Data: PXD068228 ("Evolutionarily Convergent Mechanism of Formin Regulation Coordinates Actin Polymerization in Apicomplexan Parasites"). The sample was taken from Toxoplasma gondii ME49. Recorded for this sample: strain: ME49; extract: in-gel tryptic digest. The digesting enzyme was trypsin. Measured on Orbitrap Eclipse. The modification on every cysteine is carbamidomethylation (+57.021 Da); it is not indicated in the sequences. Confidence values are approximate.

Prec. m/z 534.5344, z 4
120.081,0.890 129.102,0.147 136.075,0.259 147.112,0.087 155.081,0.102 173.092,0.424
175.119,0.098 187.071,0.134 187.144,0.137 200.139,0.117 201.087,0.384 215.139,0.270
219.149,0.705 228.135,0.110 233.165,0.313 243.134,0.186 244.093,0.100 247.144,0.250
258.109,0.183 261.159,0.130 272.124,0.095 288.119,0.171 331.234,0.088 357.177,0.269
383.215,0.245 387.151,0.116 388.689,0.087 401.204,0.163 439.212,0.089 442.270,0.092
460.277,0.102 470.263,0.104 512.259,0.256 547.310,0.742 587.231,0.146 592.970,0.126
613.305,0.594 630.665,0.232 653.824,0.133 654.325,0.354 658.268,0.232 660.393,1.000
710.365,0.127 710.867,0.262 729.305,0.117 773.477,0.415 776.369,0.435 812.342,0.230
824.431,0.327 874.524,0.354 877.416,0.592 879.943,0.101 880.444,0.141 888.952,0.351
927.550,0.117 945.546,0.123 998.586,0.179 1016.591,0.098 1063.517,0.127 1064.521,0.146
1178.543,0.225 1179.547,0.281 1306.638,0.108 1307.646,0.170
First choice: VFLENIIKDSVTYTEHAR
How sure: 0.99
Molecular formula: C96H151N25O30; Calculated mass: 2134.1059 Da; Precursor mass error: +1.2 ppm; From protein: Histone H4 (TGME49_239260, A0A125YHU4); Species: Toxoplasma gondii; Observed mass: 2134.108 Da; Residues the ladder does not order: V1-F2, L3-I6, S10-V11
Peak labels: immonium F = 120.081; immonium Y = 136.075; y1 = 175.119; a2 = 219.149; b2 = 247.144; int LEN = 357.177; y3 = 383.215; y6++ = 388.689; y7++ = 439.212; int LENI = 470.263; y4 = 512.259; y5 = 613.305; b16+++ = 630.665; y11++ = 653.824; y12++ = 710.365; y6 = 776.369; y7 = 877.416; y15-NH3++ = 879.943; y15-NH3++ iso1 = 880.444; y9 = 1063.517; y9 iso1 = 1064.521; y10 = 1178.543; y10 iso1 = 1179.547; y11 = 1306.638; y11 iso1 = 1307.646
Apparently also in the isolation window: AEGEAEAATLISEAIK (3+, m/z 534.95): y1 = 147.112; b2 = 201.087; b3 = 258.109; y3 = 331.234; b4 = 387.151; y4 = 460.277; y5 = 547.310; b6 = 587.231; b7 = 658.268; y6 = 660.393; b8 = 729.305; y7 = 773.477; y8 = 874.524